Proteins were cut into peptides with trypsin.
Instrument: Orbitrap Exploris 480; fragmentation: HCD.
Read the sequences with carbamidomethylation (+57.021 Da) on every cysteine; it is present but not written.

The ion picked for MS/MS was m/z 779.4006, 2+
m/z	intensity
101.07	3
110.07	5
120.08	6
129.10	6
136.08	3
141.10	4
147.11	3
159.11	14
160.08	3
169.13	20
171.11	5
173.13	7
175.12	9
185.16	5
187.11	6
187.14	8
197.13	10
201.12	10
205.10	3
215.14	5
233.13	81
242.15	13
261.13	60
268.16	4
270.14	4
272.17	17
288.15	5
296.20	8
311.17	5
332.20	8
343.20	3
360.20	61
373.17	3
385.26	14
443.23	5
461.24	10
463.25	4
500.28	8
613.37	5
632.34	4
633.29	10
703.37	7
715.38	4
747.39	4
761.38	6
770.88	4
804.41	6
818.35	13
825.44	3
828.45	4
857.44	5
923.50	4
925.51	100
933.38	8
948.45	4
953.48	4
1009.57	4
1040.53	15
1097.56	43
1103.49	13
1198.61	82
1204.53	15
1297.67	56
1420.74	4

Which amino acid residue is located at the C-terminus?
R = arginine.

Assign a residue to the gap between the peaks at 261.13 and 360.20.
Subtraction gives 99.07, which matches the residue mass of valine (V) (99.07).

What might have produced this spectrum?
M[Oxidation]IVTGDPSQIDLPR
Estimated confidence: 0.99
Lower-ranked matches: none

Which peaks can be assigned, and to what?
101.07 immonium Q, 173.13 int VT-CO, 175.12 y1, 197.13 b2-CH4SO, 201.12 int VT, 233.13 a2, 242.15 int QI, 261.13 b2, 272.17 y2, 296.20 b3-CH4SO, 332.20 a3, 360.20 b3, 373.17 int VTGD, 385.26 y3, 443.23 b4-H2O, 461.24 b4, 463.25 y8(2+), 500.28 y4, 613.37 y5, 633.29 b6, 770.88 parent-NH3(2+), 925.51 y8, 1040.53 y9, 1097.56 y10, 1198.61 y11, 1297.67 y12